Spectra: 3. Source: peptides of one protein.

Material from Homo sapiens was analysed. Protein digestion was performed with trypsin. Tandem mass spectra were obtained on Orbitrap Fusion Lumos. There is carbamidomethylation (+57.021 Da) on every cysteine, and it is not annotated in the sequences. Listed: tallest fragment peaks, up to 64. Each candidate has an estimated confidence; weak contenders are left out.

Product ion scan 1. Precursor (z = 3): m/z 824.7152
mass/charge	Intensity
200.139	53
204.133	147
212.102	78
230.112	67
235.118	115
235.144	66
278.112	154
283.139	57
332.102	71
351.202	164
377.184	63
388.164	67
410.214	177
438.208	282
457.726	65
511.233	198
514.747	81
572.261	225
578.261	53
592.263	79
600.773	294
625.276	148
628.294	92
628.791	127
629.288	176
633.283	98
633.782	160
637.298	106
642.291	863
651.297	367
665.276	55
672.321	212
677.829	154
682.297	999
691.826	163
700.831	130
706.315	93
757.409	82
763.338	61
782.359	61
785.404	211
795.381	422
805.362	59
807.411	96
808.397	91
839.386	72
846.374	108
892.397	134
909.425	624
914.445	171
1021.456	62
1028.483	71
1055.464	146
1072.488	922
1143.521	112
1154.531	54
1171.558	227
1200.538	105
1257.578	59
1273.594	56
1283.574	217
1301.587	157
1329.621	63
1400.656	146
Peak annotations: 204.13 = y2 | 212.10 = b3-H2O | 230.11 = b3 | 235.12 = internal HP | 278.11 = internal YN | 283.14 = b4-H2O | 332.10 = internal GNC | 351.20 = y3 | 377.18 = internal VYN | 410.21 = a5 | 438.21 = b5 | 457.73 = b9++ | 511.23 = y4 | 514.75 = b10++ | 572.26 = b11++ | 592.26 = b12-NH3++ | 600.77 = b12++ | 625.28 = y5 | 628.29 = y11-NH3++ | 628.79 = y11-NH3++ isotope | 629.29 = y11-NH3++ 2nd isotope | 642.29 = b13-H2O++ | 651.30 = b13++ | 665.28 = y6-NH3 | 672.32 = b7 | 682.30 = y6 | 691.83 = b14-H2O++ | 700.83 = b14++ | 706.32 = internal PHIEND | 757.41 = a8 | 782.36 = b15++ | 785.40 = b8 | 795.38 = y7 | 839.39 = b16++ | 892.40 = y8-NH3 | 909.43 = y8 | 914.45 = b9 | 1028.48 = b10 | 1055.46 = y9-NH3 | 1072.49 = y9 | 1143.52 = b11 | 1154.53 = y10-NH3 | 1171.56 = y10 | 1200.54 = b12 | 1273.59 = a13 | 1283.57 = b13-H2O | 1301.59 = b13 | 1329.62 = y12 | 1400.66 = b14
Possible peptides: {"GATAHPHIENDGTVYNIGNCFGK": 0.99}

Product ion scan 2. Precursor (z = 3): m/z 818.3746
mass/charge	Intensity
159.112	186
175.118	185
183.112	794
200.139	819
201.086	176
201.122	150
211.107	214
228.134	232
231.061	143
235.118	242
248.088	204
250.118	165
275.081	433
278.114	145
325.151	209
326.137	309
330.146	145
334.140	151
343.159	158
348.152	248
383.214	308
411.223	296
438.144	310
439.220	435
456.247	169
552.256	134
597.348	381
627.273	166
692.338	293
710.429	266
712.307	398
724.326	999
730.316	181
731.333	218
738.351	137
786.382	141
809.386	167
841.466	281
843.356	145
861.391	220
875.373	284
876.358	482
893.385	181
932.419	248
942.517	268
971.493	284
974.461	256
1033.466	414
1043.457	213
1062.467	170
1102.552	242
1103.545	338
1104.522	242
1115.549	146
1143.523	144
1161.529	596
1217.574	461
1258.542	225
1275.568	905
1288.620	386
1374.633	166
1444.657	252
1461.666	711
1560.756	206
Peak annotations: 200.14 = a2 | 211.11 = b2-NH3 | 228.13 = b2 | 231.06 = y2-NH3 | 235.12 = internal HP | 248.09 = y2 | 250.12 = internal NY-CO | 275.08 = internal CN | 278.11 = internal NY | 325.15 = b3-H2O | 326.14 = b3-NH3 | 343.16 = b3 | 438.14 = internal CNY | 439.22 = b4-NH3 | 456.25 = b4 | 627.27 = y5 | 712.31 = b6-H2O | 724.33 = y6 | 730.32 = b6 | 731.33 = y14++ | 861.39 = y7 | 875.37 = b7-H2O | 876.36 = b7-NH3 | 893.39 = b7 | 932.42 = y8 | 1033.47 = y9 | 1062.47 = b9-NH3 | 1104.52 = y10 | 1143.52 = y11-H2O | 1161.53 = y11 | 1258.54 = y12-NH3 | 1275.57 = y12 | 1374.63 = y13 | 1444.66 = y14-NH3 | 1461.67 = y14 | 1560.76 = y15
Possible peptides: {"QVDLCNYVSVNGATAHPHIEND": 0.99}

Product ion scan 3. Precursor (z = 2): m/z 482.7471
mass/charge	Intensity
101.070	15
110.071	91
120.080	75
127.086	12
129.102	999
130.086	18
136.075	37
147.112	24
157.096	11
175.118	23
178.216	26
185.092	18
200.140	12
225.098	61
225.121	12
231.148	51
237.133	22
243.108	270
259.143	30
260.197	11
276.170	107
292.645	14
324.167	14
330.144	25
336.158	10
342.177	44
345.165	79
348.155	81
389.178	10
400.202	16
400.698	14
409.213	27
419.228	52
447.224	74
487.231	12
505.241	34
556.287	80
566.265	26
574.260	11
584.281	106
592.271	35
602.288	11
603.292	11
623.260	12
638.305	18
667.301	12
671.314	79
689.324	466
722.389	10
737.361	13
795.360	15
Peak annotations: 110.07 = H immonium | 120.08 = F immonium | 136.08 = Y immonium | 157.10 = internal PS-CO | 185.09 = internal PS | 225.10 = y2-H2O | 237.13 = internal VH | 243.11 = y2 | 259.14 = b2-NH3 | 276.17 = b2 | 324.17 = y3-H2O | 330.14 = internal PSY-H2O | 336.16 = y6-H2O++ | 342.18 = y3 | 345.17 = y6++ | 348.16 = internal PSY | 400.70 = y7-NH3++ | 409.21 = y7++ | 447.22 = internal PSYV | 487.23 = y4-H2O | 505.24 = y4 | 574.26 = y5-H2O | 584.28 = internal PSYVH | 592.27 = y5 | 671.31 = y6-H2O | 689.32 = y6 | 722.39 = b6
Possible peptides: {"FKPSYVHS": 0.99}

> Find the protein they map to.
Retinoid isomerohydrolase (RPE65, Q16518).

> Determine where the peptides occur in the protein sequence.
QVDLCNYVSVNGATAHPHIEND (165-186), GATAHPHIENDGTVYNIGNCFGK (176-198), FKPSYVHS (235-242).

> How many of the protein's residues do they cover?
The peptides cover 42 of the 533 residues, i.e. 8%.